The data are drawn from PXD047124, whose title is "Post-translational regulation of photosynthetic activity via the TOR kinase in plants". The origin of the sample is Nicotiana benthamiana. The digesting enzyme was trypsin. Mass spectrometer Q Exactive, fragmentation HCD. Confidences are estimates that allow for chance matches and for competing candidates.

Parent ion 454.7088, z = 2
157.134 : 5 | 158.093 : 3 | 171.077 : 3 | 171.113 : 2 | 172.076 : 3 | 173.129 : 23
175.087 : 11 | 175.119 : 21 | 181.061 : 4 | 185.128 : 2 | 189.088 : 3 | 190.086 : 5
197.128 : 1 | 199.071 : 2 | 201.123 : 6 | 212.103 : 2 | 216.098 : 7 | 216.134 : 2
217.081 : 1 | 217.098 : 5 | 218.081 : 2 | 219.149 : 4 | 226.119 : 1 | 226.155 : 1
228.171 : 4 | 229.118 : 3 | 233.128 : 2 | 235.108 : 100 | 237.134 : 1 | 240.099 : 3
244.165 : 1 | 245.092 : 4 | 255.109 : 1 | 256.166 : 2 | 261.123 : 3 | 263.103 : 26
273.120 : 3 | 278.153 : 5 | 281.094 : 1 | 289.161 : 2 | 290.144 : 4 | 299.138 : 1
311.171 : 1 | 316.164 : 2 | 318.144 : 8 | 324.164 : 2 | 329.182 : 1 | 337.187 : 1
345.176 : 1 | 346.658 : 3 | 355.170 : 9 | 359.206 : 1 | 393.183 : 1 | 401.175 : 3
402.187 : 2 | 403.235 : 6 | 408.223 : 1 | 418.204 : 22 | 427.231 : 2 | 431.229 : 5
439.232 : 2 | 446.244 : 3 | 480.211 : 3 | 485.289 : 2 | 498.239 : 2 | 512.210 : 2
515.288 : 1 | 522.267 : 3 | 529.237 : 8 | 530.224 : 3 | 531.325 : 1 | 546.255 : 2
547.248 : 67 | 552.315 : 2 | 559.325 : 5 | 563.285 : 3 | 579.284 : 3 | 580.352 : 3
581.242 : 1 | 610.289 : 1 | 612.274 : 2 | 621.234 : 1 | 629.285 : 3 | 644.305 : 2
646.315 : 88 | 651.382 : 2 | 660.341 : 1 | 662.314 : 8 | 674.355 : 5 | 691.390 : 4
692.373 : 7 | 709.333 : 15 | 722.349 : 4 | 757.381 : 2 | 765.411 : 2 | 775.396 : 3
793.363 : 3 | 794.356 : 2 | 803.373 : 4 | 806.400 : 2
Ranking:
1. DFVEQDR, 99%
Modified residues: none | Formula: C38H57N11O15 | Explained intensity: 57% | Bond coverage: 5 of 6 | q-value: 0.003 | Specificity: one end was not made by the enzyme | Residues the ladder does not order: D1-F2
Assigned peaks:
- y1, 175.119
- y2, 290.144
- y3, 418.204
- y4, 547.248
- y5, 646.315
- b2, 263.103
- y1-NH3, 158.093
- y2-NH3, 273.120
- y3-NH3, 401.175
- y4-H2O, 529.237
- y4-NH3, 530.224
- y5-NH3, 629.285
- b2-H2O, 245.092
- a2, 235.108
- int(VE-CO), 201.123
- int(VE), 229.118